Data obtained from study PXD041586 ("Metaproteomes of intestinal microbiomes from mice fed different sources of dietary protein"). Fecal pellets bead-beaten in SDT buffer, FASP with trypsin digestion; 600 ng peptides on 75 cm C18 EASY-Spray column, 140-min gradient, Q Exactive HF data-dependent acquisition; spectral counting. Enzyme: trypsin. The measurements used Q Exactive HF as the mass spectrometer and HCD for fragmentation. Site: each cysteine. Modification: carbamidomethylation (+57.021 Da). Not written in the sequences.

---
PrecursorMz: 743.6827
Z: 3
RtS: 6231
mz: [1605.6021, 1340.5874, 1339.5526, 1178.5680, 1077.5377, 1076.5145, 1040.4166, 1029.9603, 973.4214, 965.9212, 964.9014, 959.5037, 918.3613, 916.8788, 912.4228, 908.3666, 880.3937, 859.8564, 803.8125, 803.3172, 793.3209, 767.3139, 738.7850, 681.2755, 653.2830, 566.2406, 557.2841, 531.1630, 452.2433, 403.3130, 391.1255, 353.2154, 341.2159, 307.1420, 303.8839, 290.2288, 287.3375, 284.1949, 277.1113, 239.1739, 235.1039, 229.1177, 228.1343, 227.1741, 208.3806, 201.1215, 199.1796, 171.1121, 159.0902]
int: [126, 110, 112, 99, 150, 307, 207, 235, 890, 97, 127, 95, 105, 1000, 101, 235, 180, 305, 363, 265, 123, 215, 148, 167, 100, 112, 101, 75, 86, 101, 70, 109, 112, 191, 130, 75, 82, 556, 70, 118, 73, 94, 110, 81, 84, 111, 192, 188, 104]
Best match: GLIINLEDGEICLNSMQCK plus a sodium ion in place of a proton (+21.982 Da), site not determined [90%]
From protein: Colipase (Clps, Q9CQC2)
Location: 24-42
Peak labels:
  916.8788 y15++
  973.4214 y16++
  284.1949 b3+
  803.8125 y13++ M+1
  1076.5145 b10+
  859.8564 y14++
  803.3172 y13++
  1029.9603 y17++
  908.3666 y15-NH3++
  767.3139 y6+
  1040.4166 y8+
  199.1796 internal-LI-CO
  307.1420 y2+
  171.1121 b2+
  880.3937 y7+
  681.2755 y11++
  738.7850 y12++
  964.9014 y16-NH3++
  1605.6021 y13+
  341.2159 internal-IIN
  566.2406 y4+
  228.1343 internal-IN
  227.1741 internal-LI